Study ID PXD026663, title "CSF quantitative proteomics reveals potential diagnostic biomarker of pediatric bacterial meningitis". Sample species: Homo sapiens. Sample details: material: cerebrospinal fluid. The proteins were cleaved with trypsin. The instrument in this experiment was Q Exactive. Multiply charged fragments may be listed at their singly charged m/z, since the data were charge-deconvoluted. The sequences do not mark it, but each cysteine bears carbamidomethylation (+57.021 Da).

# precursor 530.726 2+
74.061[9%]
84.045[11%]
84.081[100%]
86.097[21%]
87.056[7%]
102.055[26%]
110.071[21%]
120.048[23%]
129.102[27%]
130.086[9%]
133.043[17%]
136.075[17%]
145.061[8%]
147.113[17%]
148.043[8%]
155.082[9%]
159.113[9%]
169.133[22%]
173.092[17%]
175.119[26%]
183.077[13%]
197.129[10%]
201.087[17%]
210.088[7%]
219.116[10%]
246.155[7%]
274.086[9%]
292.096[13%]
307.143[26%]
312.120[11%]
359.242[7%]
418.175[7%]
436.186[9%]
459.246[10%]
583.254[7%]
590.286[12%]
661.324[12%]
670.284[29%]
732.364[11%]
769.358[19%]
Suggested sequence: GSM(+15.99)VSFECK
Probability correct: 99%
Modifications: oxidation on M3
Elemental formula: C43H69N11O16S2
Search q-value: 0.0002
Protein: Neuronal cell adhesion molecule (NRCAM, Q92823)
Species: Homo sapiens
Neutral mass: 1059.437 Da
Residues the ladder does not order: G1-S2
Peak annotations:
84.045	immonium E-H2O
84.081	immonium K-NH3
102.055	immonium E
129.102	y1-H2O
130.086	y1-NH3
133.043	immonium C(cam)
145.061	b2
147.113	y1
274.086	b3-H2O
292.096	b3
307.143	y2
418.175	y3-H2O
436.186	y3
583.254	y4
670.284	y5
769.358	y6